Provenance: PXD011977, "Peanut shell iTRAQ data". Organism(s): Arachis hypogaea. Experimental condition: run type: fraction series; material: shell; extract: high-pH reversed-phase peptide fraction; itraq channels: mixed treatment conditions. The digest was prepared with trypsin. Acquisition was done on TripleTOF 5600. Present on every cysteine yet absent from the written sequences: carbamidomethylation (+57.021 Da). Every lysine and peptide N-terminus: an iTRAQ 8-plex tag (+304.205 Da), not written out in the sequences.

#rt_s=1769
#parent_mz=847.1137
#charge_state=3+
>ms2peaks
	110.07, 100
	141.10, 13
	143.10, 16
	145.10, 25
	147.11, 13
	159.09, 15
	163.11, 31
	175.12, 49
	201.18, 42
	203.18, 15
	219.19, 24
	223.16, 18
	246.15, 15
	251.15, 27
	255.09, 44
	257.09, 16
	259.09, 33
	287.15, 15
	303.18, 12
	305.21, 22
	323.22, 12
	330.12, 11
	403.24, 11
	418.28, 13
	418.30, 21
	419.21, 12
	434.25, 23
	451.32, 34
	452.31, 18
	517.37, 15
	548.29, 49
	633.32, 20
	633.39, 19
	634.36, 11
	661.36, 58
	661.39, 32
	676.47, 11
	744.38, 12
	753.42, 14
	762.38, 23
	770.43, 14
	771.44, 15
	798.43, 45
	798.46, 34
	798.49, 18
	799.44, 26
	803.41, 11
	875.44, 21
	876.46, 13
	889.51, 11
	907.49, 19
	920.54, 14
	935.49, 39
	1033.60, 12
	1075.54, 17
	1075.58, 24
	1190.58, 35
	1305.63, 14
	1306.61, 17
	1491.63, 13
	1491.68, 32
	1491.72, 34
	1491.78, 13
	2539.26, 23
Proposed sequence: ENLHHIWDDSIIETEVER
Confidence in the match: 0.99
Lower-ranked matches: none
Molecular formula: C104[13C]7H171N30[15N]O37
Monoisotopic mass: 2538.2657 Da
Error: +21.1 ppm
Neutral mass: 2538.319 Da
Ions assigned: Imm-H 110.07 | y1 175.12 | intact tag 305.21 | y3 403.24 | b1 434.25 | b2 548.29 | y5 633.32 | a3 633.39 | b3 661.39 | b4 798.43 | y7 875.44 | a5 907.49 | b5 935.49 | y9 1075.58 | y10 1190.58 | y11 1305.63 | y12 1491.68 | precursor 2539.26